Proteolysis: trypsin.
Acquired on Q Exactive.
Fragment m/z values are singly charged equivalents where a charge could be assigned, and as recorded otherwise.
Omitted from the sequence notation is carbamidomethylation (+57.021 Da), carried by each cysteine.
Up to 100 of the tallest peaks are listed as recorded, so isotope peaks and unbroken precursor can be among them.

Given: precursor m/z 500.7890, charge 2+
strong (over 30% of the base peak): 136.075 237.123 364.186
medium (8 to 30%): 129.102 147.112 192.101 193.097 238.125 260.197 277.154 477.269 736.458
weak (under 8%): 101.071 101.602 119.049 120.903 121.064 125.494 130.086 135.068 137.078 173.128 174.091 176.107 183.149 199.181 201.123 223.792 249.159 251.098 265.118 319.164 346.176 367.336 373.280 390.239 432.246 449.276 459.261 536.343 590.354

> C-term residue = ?
Lysine, written K.

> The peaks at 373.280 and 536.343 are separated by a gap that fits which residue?
The difference is 163.063, which corresponds to tyrosine (Y), residue mass 163.063.

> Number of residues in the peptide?
8 residues.

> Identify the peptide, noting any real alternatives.
TYSLYLLK
Reliability: 0.98

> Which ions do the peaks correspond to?
  129.102 y(1)-H2O
  130.086 y(1)-NH3
  136.075 immonium Y
  137.078 immonium Y M+1
  147.112 y(1)
  173.128 int(SL-CO)
  201.123 int(SL)
  237.123 a(2)
  238.125 a(2) M+1
  249.159 int(LY-CO)
  260.197 y(2)
  265.118 b(2)
  277.154 int(LY)
  346.176 int(YSL-H2O)
  364.186 int(YSL)
  373.280 y(3)
  390.239 int(LYL)
  477.269 int(SLYL)
  536.343 y(4)
  736.458 y(6)

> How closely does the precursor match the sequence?
The computed m/z is 500.7893; the error is therefore -0.6 ppm.

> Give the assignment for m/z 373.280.
mz=373.280; ion=y(3); description=the last 3 residues (LLK), charge 1+